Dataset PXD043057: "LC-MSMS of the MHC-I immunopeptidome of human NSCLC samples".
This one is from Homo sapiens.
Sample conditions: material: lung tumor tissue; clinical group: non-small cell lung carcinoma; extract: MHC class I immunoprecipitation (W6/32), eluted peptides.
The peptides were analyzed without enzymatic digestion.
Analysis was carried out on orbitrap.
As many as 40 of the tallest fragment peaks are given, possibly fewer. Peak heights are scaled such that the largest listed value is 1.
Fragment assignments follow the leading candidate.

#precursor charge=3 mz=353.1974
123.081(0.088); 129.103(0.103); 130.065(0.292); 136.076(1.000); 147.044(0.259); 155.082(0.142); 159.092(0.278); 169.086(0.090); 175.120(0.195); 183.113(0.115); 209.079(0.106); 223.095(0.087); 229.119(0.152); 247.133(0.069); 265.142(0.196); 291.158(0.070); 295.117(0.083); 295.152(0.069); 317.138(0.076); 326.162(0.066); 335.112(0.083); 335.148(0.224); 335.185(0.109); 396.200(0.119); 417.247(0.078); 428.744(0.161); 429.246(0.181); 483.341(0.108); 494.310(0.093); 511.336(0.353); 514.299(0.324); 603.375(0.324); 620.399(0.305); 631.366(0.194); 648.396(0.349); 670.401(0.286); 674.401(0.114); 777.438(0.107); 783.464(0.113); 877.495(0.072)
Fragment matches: 136.076 is imm Y, 229.119 is y2-H2O, 247.133 is y2, 674.401 is b5, 877.495 is y7-NH3
Top hit: YQRLLHEV
Posterior probability: 90%
Modifications: none
Molecular formula: C48H76N14O13
Bond coverage: 2 of 7
Protein: Dynactin subunit 2 (DCTN2, Q13561)
Residues whose order the peaks leave open: Y1-L5, E7-V8